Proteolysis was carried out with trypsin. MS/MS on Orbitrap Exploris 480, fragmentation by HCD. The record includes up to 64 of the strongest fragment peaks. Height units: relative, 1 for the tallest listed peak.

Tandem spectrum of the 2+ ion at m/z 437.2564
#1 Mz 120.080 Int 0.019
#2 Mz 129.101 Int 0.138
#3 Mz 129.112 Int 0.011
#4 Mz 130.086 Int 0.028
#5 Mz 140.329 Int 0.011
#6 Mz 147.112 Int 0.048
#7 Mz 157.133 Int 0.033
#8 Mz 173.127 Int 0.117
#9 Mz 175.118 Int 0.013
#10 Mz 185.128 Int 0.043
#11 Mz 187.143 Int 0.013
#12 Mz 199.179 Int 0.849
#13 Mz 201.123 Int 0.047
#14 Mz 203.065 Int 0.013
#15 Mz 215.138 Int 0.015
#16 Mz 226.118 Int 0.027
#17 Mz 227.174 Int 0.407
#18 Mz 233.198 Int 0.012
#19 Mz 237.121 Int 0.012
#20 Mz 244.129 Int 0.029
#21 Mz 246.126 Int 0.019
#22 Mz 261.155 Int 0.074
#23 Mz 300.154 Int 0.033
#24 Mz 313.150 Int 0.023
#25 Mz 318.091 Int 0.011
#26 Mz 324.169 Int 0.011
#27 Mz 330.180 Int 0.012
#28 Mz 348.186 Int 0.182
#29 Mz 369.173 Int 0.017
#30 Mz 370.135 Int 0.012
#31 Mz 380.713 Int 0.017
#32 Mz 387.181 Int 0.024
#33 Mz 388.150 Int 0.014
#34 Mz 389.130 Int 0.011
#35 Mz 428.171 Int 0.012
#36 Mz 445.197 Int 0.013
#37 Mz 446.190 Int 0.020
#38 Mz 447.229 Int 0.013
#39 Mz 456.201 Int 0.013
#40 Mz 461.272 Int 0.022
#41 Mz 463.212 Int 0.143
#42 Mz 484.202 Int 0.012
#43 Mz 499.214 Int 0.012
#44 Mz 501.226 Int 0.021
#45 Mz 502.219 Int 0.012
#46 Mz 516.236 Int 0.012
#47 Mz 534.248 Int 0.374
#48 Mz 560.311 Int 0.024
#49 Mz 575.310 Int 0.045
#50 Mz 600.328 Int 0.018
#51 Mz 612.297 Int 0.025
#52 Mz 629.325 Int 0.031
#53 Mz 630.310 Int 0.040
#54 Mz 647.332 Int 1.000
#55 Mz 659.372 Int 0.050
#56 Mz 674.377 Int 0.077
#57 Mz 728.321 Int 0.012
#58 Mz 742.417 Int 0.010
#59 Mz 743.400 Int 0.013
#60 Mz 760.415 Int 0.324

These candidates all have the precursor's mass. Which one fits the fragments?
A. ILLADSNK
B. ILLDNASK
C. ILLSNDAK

A (ILLADSNK). b and y ions matched: 10 for A, 7 for B and 8 for C.

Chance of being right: 99%
Matched peaks: y(1)-H2O (129.101) | y(1)-NH3 (130.086) | y(1) (147.112) | internal LA-CO (157.133) | internal LA (185.128) | a(2) (199.179) | internal DS (203.065) | b(2) (227.174) | y(2)-NH3 (244.129) | y(2) (261.155) | internal LAD (300.154) | y(6)^2 (324.169) | y(3) (348.186) | y(7)^2 (380.713) | y(4)-H2O (445.197) | y(4)-NH3 (446.190) | y(4) (463.212) | y(5)-H2O (516.236) | y(5) (534.248) | y(6)-H2O (629.325) | y(6)-NH3 (630.310) | y(6) (647.332) | y(7) (760.415)